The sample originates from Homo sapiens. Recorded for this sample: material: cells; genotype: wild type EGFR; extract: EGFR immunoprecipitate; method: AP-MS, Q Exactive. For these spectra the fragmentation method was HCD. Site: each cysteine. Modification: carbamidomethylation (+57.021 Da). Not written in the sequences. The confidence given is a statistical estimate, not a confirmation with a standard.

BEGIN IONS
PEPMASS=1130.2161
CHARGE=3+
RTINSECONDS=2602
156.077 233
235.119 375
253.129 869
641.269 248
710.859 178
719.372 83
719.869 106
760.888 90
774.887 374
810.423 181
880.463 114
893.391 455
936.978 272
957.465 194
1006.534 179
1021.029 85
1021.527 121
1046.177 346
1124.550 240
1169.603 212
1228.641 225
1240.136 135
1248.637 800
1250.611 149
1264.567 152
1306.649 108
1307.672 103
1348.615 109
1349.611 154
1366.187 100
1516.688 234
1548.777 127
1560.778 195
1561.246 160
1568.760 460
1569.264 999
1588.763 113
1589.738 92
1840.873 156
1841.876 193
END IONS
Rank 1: RPAGSVQNPVYHNQPLNPAPSRDPHYQDPH - 90%
PTMs: none; Calculated mass: 3387.6246 Da; Mass error: +0.6 ppm; Share of listed intensity explained: 75%; Species: Homo sapiens; Neutral mass: 3387.626 Da; Residues the ladder does not order: R1-N8, P9-V10, H12-N13, P15-N17, P18-A19, P20-D23, P24-D28
Annotated peaks:
156.077 → y(1)
253.129 → y(2)
893.391 → y(7)
1348.615 → y(11)
1516.688 → y(13)
1840.873 → y(16)
810.423 → b(8)
1006.534 → b(10)
1169.603 → b(11)
710.859 → b(13)^2+
1548.777 → b(14)
774.887 → b(14)^2+
936.978 → b(17)^2+
1021.029 → b(19)^2+
1248.637 → b(23)^2+
1568.760 → b(28)^2+
235.119 → y(2)-H2O
641.269 → y(5)-H2O
1124.550 → precursor-NH3^3+
1021.527 → b(19)^2+ iso1
1349.611 → y(11) iso1
1569.264 → b(28)^2+ iso1
1841.876 → y(16) iso1